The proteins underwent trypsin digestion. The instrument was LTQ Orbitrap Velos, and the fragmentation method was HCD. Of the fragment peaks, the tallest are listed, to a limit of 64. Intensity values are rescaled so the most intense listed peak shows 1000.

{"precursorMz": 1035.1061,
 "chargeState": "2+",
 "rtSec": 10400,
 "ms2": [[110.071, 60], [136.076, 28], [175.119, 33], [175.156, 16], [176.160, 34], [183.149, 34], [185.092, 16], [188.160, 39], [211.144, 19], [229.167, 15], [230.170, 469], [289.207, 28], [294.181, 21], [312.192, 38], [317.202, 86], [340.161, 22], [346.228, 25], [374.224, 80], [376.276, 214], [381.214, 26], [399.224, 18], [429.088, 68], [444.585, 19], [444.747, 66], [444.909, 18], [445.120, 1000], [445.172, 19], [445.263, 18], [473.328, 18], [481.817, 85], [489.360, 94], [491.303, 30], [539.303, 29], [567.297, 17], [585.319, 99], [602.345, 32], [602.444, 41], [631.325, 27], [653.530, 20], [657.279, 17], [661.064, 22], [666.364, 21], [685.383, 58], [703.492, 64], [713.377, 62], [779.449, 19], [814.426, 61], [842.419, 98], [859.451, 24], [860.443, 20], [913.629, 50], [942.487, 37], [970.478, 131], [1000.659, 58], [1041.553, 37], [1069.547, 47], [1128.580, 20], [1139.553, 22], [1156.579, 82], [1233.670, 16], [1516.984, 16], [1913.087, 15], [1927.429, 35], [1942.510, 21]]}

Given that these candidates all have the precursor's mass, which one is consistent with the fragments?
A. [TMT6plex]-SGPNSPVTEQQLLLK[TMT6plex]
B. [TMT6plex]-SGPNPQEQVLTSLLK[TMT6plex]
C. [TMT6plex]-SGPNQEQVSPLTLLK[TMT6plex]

Choice C ([TMT6plex]-SGPNQEQVSPLTLLK[TMT6plex]).

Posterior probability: 0.99
Interpreted peaks:
mz,ion
376.276,y1
489.360,y2
602.444,y3
703.492,y4
913.629,y6
1000.659,y7
317.202,b1
374.224,b2
585.319,b4
713.377,b5
842.419,b6
970.478,b7
1069.547,b8
1156.579,b9
1139.553,b9-NH3
289.207,a1
346.228,a2
685.383,a5
814.426,a6
942.487,a7
1041.553,a8
1128.580,a9
294.181,int PLT-H2O
312.192,int PLT
340.161,int PNQ
399.224,int SPLT
230.170,tag ion